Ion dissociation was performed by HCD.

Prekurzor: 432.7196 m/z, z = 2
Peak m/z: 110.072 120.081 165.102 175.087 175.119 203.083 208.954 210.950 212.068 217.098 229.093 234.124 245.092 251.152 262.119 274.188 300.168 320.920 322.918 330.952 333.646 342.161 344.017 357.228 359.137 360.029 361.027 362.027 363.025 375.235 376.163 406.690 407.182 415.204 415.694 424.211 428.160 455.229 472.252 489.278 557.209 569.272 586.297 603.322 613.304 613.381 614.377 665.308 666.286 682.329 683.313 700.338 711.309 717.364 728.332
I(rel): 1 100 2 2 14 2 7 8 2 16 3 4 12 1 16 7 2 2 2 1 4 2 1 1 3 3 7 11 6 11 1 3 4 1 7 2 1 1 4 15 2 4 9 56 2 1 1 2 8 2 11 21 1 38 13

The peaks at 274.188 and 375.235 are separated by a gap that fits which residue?
A gap of 101.047 fits threonine (T), residue mass 101.048.

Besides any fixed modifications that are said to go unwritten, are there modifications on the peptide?
No.

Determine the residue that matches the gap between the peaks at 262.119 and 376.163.
Gap of 114.044 observed, consistent with residue mass 114.043 for asparagine (N).

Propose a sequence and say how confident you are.
FNNNTVR [confident, 99%]

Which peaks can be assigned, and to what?
120.081,imm F
175.119,y1
229.093,internal NN
234.124,a2
245.092,b2-NH3
262.119,b2
274.188,y2
357.228,y3-H2O
359.137,b3-NH3
375.235,y3
376.163,b3
424.211,precursor-NH3++
472.252,y4-NH3
489.278,y4
586.297,y5-NH3
603.322,y5
700.338,y6-NH3
717.364,y6